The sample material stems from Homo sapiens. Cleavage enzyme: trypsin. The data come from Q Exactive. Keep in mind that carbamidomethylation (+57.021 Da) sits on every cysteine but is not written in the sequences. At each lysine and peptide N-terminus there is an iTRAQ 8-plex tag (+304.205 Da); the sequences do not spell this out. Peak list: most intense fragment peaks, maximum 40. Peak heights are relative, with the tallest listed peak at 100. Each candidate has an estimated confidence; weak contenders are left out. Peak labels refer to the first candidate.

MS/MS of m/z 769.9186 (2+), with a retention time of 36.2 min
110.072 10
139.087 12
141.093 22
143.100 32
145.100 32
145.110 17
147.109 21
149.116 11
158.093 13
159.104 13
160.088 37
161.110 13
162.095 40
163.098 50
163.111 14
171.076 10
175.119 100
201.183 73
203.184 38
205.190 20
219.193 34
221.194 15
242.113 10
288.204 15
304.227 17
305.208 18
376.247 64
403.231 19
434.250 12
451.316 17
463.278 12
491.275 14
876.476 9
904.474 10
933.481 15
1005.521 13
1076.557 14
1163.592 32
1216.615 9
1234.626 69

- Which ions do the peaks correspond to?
  y(1)-NH3+: 158.09
y(1)+: 175.12
b(1)+: 376.25
y(3)+: 403.23
b(2)+: 463.28
b(7)-H2O+: 876.48
y(8)+: 904.47
y(9)+: 1005.52
y(10)+: 1076.56
y(11)+: 1163.59

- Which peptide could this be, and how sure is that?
  * ASATSATLELDR - 0.99

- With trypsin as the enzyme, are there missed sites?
  None.

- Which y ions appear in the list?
  y1, y3, y8, y9, y10 and y11.

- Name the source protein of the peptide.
  Transforming growth factor beta-1-induced transcript 1 protein (TGFB1I1, O43294), residues 149 to 160.